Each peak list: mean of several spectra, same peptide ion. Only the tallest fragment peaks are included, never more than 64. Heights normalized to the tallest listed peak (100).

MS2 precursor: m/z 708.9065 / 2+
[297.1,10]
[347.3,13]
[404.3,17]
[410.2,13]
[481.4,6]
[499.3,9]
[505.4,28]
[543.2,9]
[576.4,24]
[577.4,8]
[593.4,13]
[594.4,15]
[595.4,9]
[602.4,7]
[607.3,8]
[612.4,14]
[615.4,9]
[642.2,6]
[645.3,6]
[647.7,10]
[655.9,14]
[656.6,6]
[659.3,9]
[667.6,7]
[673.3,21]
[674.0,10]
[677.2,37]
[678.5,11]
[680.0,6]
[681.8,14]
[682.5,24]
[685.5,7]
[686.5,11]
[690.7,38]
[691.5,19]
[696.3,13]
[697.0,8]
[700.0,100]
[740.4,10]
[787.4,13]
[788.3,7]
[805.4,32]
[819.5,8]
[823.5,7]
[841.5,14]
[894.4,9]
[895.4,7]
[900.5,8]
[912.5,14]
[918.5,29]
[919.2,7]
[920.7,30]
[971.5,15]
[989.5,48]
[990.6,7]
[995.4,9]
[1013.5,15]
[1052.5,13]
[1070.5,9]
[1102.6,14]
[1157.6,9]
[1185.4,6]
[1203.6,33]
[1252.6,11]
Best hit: NVTIALQTATGSLK (99%)
Monoisotopic mass: 1415.7984 Da; Matched intensity: 64%; Protein match: 26S proteasome regulatory subunit rpn2 (rpn2, O74762); Protein's organism: Schizosaccharomyces pombe; Stretches of unproven order: N1-V2, L13-K14
Labelled peaks: {"b3-H2O": 297.1, "y3": 347.3, "y4": 404.3, "b4-H2O": 410.2, "b5-H2O": 481.4, "b5": 499.3, "y5": 505.4, "y6": 576.4, "y6 13C": 577.4, "b6-H2O": 594.4, "y12++": 602.4, "b6": 612.4, "y7-H2O": 659.3, "y7": 677.2, "precursor-H2O++": 700.0, "b7": 740.4, "y8-H2O": 787.4, "y8": 805.4, "b8-H2O": 823.5, "b8": 841.5, "b9-H2O": 894.4, "y9-H2O": 900.5, "b9": 912.5, "y9": 918.5, "y10-H2O": 971.5, "y10": 989.5, "y10 13C": 990.6, "b10": 1013.5, "b11-H2O": 1052.5, "b11": 1070.5, "y11": 1102.6, "b12": 1157.6, "y12": 1203.6, "b13-H2O": 1252.6}

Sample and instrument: organism=Schizosaccharomyces pombe. These are CID spectra. The fragment scans are low resolution (about ±0.5 m/z).